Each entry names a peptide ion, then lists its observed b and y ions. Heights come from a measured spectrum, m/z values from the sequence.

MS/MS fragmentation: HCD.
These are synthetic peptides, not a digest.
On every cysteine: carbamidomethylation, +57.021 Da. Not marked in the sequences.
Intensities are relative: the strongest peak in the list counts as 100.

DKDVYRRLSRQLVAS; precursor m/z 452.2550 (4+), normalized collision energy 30
106.050 39 y1
177.087 14 y2
244.129 3 b2
359.156 7 b3
395.911 1 y10^3
430.574 2 b10^3
437.261 1 y8^2
450.265 1 y11^3
483.288 32 y12^3
510.955 24 b12^3
515.312 2 y9^2
521.630 59 y13^3
543.978 69 b13^3
564.329 19 y14^3
567.657 100 b14^3
645.357 1 b10^2
765.929 3 b12^2
815.463 3 b13^2

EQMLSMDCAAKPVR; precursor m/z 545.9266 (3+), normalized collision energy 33
175.119 36 y1
186.124 4 y3^2
258.108 16 b2
371.240 30 y3
401.224 16 y7^2
458.737 19 y8^2
499.335 10 y4
524.257 33 y9^2
567.773 100 y10^2
570.372 15 y5
624.315 36 y11^2
641.409 9 y6
689.836 15 y12^2
753.865 8 y13^2
801.440 12 y7
916.467 21 y8
1134.539 13 y10

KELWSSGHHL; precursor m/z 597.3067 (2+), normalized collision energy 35
132.102 14 y1
258.145 22 b2
269.161 100 y2
371.229 20 b3
406.220 14 y3
463.230 11 b8^2
463.241 11 y4
531.759 18 b9^2
533.259 2 y9^2
550.273 23 y5
557.308 7 b4
637.305 53 y6
788.394 10 b7
823.385 58 y7
925.453 47 b8
936.469 48 y8
1065.511 27 y9

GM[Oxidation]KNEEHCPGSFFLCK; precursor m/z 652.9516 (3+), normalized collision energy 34
147.113 27 y1
167.083 3 b3^2
205.064 10 b2
224.105 6 b4^2
307.143 76 y2
420.228 26 y3
421.677 19 b7^2
478.239 24 y8^2
501.692 9 b8^2
558.254 5 y9^2
567.296 24 y4
576.245 7 b5
578.729 2 b10^2
622.245 4 b11^2
626.784 5 y10^2
695.779 9 b12^2
705.287 10 b6
714.364 11 y5
755.826 4 y12^2
769.314 7 b13^2
801.396 15 y6
812.848 11 y13^2
842.346 15 b7
858.418 27 y7
876.895 9 y14^2
955.471 100 y8
1002.377 4 b8
1115.501 13 y9
1252.560 2 y10
1381.603 2 y11

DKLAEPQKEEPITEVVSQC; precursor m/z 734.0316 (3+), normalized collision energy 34
179.048 100 y1
244.129 7 b2
307.107 7 y2
357.213 8 b3
394.139 9 y3
428.250 6 b4
493.208 2 y4
520.275 4 b9^2
557.293 17 b5
584.796 4 b10^2
633.322 4 b11^2
689.864 4 b12^2
740.388 5 b13^2
782.404 3 b7
804.909 14 b14^2
854.444 6 b15^2
910.499 2 b8
1011.523 1 b18^2
1039.542 1 b9
1168.584 4 b10
1378.721 1 b12

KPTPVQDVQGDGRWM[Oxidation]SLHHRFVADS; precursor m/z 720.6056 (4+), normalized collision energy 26
106.050 9 y1
221.077 6 y2
226.155 33 b2
327.203 10 b3
383.708 7 b7^2
416.209 13 y7^2
484.738 19 y8^2
497.272 4 b9^2
523.324 8 b5
572.279 42 y14^3
683.671 11 b18^3
689.857 7 b13^2
694.352 100 y6
705.338 63 y18^3
729.357 5 b19^3
766.409 34 b7
786.366 13 y20^3
830.413 17 b21^3
831.411 19 y7
851.740 79 y22^3
857.915 7 y14^2
865.478 11 b8
885.422 40 y23^3
887.115 7 b23^3
917.773 42 y24^3
925.458 17 b24^3
943.939 21 y16^2
956.473 10 b17^2
968.470 11 y8
1007.969 29 y17^2
1165.585 10 b11